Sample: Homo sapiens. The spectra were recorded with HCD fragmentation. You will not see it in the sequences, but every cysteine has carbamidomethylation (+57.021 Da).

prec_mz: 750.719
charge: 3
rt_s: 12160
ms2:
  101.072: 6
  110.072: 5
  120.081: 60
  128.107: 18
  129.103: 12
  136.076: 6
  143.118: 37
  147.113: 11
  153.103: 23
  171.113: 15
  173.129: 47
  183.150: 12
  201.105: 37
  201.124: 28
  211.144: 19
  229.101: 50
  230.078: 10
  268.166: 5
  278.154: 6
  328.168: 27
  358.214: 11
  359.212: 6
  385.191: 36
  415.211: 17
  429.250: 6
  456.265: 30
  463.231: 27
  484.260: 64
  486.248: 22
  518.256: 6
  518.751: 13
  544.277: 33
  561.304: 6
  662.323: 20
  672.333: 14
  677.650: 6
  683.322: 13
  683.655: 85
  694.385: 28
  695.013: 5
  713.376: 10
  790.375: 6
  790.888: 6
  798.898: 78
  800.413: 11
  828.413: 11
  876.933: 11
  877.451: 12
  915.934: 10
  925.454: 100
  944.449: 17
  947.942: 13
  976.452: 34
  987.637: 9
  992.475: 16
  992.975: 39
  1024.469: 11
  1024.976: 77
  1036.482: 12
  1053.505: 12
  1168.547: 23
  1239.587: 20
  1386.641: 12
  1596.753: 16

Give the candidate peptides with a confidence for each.
GIPMVGVPLFADQPDNIAHMK 99%

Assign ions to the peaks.
- 925.454: y8
- 798.898: y14^2
- 484.260: int(PMVGV)
- 120.081: immonium F
- 143.118: a2
- 385.191: int(PMVG)
- 544.277: int(PLFAD)
- 328.168: int(PMV)
- 463.231: y8^2
- 153.103: b2-H2O
- 1168.547: y10
- 486.248: y4
- 1239.587: y11
- 415.211: y3
- 171.113: b2
- 672.333: int(PLFADQ)
- 518.751: y9-NH3^2
- 1053.505: y9
- 129.103: y1-H2O
- 1036.482: y9-NH3
- 1386.641: y12
- 876.933: y16^2
- 147.113: y1
- 358.214: int(PLF)
- 828.413: y7
- 713.376: y6
- 790.375: y14-NH3^2
- 518.256: y9-H2O^2
- 429.250: int(PLFA)
- 101.072: immonium Q
- 278.154: y2
- 110.072: immonium H
- 268.166: b3

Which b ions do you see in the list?
b2 and b3.

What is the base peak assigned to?
m/z 925.454 is due to y8, that is, the last 8 residues (PDNIAHMK), charge 1+.